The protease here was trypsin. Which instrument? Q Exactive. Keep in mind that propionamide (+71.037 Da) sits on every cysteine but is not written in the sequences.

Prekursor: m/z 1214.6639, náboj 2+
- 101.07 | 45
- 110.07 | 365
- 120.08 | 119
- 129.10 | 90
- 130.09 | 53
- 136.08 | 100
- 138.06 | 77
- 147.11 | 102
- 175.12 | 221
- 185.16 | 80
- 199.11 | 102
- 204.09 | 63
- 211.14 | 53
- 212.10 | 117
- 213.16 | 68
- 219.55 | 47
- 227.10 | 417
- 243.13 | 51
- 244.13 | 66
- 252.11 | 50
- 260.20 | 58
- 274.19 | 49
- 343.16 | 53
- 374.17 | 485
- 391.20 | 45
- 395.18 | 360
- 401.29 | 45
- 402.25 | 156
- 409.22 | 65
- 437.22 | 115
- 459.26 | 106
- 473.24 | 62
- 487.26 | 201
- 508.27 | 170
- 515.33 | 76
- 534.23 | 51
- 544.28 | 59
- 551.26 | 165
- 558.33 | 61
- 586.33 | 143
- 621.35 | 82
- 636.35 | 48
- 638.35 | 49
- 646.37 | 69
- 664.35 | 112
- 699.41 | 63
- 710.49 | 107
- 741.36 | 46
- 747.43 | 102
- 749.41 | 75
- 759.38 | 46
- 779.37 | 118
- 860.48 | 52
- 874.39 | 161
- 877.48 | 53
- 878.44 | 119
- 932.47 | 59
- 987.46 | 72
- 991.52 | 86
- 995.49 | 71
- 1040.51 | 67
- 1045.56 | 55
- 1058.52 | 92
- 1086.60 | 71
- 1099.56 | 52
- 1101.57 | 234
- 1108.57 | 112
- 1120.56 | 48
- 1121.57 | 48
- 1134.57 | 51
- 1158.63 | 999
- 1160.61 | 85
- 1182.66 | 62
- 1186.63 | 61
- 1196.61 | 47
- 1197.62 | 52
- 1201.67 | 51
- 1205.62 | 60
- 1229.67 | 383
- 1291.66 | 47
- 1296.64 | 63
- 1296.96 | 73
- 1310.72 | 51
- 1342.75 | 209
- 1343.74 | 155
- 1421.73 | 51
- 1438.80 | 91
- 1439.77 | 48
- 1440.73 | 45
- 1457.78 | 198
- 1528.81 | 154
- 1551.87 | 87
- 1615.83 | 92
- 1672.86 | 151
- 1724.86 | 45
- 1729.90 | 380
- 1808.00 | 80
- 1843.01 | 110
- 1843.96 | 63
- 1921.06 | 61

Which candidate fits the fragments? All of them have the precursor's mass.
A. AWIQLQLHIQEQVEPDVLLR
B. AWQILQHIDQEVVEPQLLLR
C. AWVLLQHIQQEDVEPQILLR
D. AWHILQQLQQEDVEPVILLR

It's D: AWHILQQLQQEDVEPVILLR. Matched b and y ion counts: 3 for A, 5 for B, 2 for C and 14 for D.

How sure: 90%
Explained peaks: 101.07 [imm. Q]; 110.07 [imm. H]; 175.12 [y1]; 395.18 [b3]; 401.29 [y3]; 508.27 [b4]; 621.35 [b5]; 710.49 [y6]; 749.41 [b6]; 877.48 [b7]; 1101.57 [b9-NH3]; 1182.66 [y10]; 1310.72 [y11]; 1438.80 [y12]; 1551.87 [y13]; 1808.00 [y15]; 1921.06 [y16]